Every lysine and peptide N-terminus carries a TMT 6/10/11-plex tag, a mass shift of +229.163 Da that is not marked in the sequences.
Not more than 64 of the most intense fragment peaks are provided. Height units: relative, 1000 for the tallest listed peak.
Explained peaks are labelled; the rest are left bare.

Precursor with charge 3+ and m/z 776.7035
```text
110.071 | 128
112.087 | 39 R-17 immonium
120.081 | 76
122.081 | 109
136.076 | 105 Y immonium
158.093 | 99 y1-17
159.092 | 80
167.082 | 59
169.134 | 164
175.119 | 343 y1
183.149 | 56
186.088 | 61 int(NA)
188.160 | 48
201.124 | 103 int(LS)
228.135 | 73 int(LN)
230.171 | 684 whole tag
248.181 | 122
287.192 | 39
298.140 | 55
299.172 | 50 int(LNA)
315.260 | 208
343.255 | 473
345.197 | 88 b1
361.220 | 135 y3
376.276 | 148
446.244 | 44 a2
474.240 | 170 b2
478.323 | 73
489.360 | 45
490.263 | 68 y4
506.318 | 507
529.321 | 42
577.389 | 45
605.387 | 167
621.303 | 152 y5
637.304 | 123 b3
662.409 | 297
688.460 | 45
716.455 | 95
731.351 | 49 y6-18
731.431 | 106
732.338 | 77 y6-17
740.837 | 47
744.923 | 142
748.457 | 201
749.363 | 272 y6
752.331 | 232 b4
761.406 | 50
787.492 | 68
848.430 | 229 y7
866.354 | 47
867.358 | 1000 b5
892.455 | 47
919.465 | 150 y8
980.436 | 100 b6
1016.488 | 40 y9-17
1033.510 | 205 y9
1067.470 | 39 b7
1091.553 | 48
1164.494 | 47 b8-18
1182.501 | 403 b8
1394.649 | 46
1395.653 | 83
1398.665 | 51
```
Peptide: DEYDDLSDLNAVQMESVR
Est. probability: 99%
Not ruled out: none close
PTMs: only the fixed ones | Error: +4.1 ppm | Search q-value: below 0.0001 | Organism: Homo sapiens | Neutral mass: 2327.089 Da | Residues the ladder does not order: S16-V17

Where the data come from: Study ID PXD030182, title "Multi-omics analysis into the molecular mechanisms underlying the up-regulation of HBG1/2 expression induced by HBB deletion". The sample comes from Homo sapiens. The sample: strain: HUDEP2; material: cells; mixed conditions: wild type and HBB knockout. The protein sample was treated with trypsin for digestion. These are HCD spectra acquired on LTQ Orbitrap.